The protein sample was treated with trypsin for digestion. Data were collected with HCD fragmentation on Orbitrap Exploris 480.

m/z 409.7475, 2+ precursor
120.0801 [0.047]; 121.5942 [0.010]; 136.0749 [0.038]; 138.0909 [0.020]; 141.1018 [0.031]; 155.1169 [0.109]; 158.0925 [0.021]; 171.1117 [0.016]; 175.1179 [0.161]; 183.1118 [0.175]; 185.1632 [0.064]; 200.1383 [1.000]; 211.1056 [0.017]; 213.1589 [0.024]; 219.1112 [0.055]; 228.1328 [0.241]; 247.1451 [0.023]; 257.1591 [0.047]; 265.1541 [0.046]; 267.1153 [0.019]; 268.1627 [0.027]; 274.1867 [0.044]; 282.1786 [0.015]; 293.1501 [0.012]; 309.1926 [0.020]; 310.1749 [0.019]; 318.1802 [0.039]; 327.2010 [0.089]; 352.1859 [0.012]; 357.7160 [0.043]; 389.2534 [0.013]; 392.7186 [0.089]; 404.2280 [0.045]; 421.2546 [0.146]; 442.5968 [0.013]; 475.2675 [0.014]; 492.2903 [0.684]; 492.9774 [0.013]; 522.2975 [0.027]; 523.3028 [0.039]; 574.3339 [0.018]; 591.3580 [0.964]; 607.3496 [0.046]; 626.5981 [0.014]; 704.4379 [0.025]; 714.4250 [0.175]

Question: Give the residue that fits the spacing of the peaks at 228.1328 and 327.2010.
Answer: That is a gap of 99.0682, so it matches valine (V) (residue mass 99.0684).

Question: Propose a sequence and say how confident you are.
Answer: NLVAFVR
Probability correct: 0.99

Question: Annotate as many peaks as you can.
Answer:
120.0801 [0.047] [imm(F)]; 121.5942 [0.010] [?]; 136.0749 [0.038] [?]; 138.0909 [0.020] [?]; 141.1018 [0.031] [?]; 155.1169 [0.109] [?]; 158.0925 [0.021] [y1-17]; 171.1117 [0.016] [int(VA)]; 175.1179 [0.161] [y1]; 183.1118 [0.175] [?]; 185.1632 [0.064] [int(LV-28)]; 200.1383 [1.000] [a2]; 211.1056 [0.017] [b2-17]; 213.1589 [0.024] [int(LV)]; 219.1112 [0.055] [int(AF)]; 228.1328 [0.241] [b2]; 247.1451 [0.023] [int(FV)]; 257.1591 [0.047] [y2-17]; 265.1541 [0.046] [?]; 267.1153 [0.019] [?]; 268.1627 [0.027] [?]; 274.1867 [0.044] [y2]; 282.1786 [0.015] [?]; 293.1501 [0.012] [?]; 309.1926 [0.020] [b3-18]; 310.1749 [0.019] [b3-17]; 318.1802 [0.039] [int(VAF)]; 327.2010 [0.089] [b3]; 352.1859 [0.012] [?]; 357.7160 [0.043] [?]; 389.2534 [0.013] [?]; 392.7186 [0.089] [?]; 404.2280 [0.045] [y3-17]; 421.2546 [0.146] [y3]; 442.5968 [0.013] [?]; 475.2675 [0.014] [y4-17]; 492.2903 [0.684] [y4]; 492.9774 [0.013] [?]; 522.2975 [0.027] [?]; 523.3028 [0.039] [?]; 574.3339 [0.018] [y5-17]; 591.3580 [0.964] [y5]; 607.3496 [0.046] [?]; 626.5981 [0.014] [?]; 704.4379 [0.025] [y6]; 714.4250 [0.175] [?]